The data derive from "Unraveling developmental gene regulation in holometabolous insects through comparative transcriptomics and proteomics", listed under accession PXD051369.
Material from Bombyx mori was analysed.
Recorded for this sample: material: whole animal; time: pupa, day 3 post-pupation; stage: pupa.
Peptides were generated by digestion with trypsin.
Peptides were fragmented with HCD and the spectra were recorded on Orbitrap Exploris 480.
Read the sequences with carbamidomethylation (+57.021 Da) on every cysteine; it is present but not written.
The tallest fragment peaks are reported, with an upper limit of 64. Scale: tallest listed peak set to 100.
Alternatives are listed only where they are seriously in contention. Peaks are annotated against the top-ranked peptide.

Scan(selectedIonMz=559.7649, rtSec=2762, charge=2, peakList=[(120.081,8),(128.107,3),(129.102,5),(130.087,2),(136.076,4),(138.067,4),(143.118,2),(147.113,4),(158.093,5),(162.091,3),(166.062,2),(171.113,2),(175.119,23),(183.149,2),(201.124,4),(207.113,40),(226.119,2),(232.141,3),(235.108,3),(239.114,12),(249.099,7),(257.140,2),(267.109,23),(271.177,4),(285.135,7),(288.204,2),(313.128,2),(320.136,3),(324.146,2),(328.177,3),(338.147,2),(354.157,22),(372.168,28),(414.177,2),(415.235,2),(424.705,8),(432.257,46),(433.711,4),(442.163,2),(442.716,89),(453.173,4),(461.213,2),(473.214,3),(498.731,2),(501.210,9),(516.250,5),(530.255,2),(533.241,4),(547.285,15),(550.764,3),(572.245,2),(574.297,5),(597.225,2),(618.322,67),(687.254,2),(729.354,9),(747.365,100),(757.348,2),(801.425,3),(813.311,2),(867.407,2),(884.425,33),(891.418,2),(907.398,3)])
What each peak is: 175.119 y1, 288.204 y2, 432.257 y4, 547.285 y5, 618.322 y6, 747.365 y7, 884.425 y8, 442.716 y8^2+, 516.250 y9^2+, 235.108 b2, 372.168 b3, 501.210 b4, 572.245 b5, 158.093 y1-17, 271.177 y2-17, 415.235 y4-17, 530.255 y5-17, 729.354 y7-18, 433.711 y8-18^2+, 354.157 b3-18, 813.311 b8-18, 207.113 a2, 473.214 a4, 550.764 prec-18^2+, 201.124 SI internal, 239.114 HE-28 internal, 249.099 HE-18 internal, 257.140 FH-28 internal, 267.109 HE internal, 285.135 FH internal, 320.136 HEA-18 internal, 338.147 HEA internal, 414.177 FHE internal, 453.173 HEAD internal, 120.081 Imm-F
Match: SFHEADGSIR
Match probability: 0.99
Calculated mass: 1117.5152 Da; Precursor mass error: +0.0 ppm; Bonds covered: 8 of 9; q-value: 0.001; Measured neutral mass: 1117.515 Da; Peptide ends: one end was not made by the enzyme; Order taken from the database: G7-S8